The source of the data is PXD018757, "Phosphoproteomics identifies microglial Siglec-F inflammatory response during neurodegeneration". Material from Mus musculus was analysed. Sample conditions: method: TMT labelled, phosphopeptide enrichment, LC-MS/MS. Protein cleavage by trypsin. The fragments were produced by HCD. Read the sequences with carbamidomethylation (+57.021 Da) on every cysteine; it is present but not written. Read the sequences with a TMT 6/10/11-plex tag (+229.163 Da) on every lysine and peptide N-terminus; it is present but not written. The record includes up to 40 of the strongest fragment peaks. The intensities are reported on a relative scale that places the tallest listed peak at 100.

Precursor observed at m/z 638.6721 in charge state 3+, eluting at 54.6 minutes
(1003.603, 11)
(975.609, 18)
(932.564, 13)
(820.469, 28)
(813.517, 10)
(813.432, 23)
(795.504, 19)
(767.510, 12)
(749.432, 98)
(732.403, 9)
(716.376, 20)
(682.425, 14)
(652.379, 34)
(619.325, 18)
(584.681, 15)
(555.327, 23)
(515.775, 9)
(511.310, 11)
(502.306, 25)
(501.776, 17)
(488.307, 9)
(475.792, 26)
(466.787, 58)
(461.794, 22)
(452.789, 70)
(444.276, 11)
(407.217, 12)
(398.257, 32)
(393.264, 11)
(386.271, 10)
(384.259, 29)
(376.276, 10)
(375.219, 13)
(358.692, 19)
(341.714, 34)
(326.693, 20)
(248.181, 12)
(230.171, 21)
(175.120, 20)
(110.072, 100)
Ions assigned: 175.120 is y(1) +R, 619.325 is y(5), 716.376 is y(6) +P, 358.692 is y(6)++, 813.432 is y(7) +P, 407.217 is y(7)++, 386.271 is b(1) +R, 515.775 is b(6)++, 555.327 is y(5)-CH4SO, 652.379 is y(6)-CH4SO, 326.693 is y(6)-CH4SO++, 749.432 is y(7)-CH4SO, 375.219 is y(7)-CH4SO++, 820.469 is y(8)-CH4SO, 682.425 is b(4)-H3PO4, 341.714 is b(4)-H3PO4++, 795.504 is b(5)-H3PO4, 398.257 is b(5)-H3PO4++, 932.564 is b(6)-H3PO4, 466.787 is b(6)-H3PO4++, 1003.603 is b(7)-H3PO4, 502.306 is b(7)-H3PO4++, 110.072 is imm(H), 230.171 is tag ion
Possible peptides:
  RVQS[Phospho]LHAPPPSM[Oxidation]IR (0.99)
Formula: C77[13C]4H138N24[15N]O24PS
Monoisotopic mass: 1912.9909 Da